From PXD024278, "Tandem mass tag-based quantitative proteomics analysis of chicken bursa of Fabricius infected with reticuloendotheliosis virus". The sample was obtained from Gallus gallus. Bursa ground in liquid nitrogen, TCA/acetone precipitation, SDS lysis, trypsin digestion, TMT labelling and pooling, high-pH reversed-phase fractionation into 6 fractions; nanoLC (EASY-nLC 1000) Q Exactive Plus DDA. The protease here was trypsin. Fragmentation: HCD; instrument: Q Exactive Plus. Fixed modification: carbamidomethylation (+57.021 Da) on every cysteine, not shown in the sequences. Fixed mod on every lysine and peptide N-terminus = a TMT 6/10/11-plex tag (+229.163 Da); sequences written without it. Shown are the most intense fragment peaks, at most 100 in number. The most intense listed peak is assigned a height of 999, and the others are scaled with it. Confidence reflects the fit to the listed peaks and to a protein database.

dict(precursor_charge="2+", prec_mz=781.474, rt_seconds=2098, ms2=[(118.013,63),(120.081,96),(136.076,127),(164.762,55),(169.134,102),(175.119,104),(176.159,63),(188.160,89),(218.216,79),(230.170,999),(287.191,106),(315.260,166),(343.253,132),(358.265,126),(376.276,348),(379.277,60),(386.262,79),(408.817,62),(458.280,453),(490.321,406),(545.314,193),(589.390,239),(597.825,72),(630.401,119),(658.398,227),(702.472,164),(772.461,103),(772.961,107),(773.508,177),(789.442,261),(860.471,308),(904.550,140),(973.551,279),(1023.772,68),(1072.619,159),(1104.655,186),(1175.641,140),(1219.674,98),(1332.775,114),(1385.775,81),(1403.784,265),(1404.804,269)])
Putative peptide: LN[Deamidated]SLMALVNK [0.99]
Modifications: deamidation on N2
Theoretical neutral mass: 1560.9315 Da
Backbone bonds with an ion: 9 of 9
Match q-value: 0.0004
Neutral mass: 1560.933 Da
Order taken from the database: none
Peak annotations: 230.170: tag ion, 315.260: a1, 343.253: b1, 358.265: y1-H2O, 376.276: y1, 458.280: b2, 490.321: y2, 545.314: b3, 589.390: y3, 630.401: a4, 658.398: b4, 702.472: y4, 772.461: parent-H2O(2+), 772.961: parent-NH3(2+), 773.508: y5, 789.442: b5, 860.471: b6, 904.550: y6, 973.551: b7, 1072.619: b8, 1104.655: y8, 1219.674: y9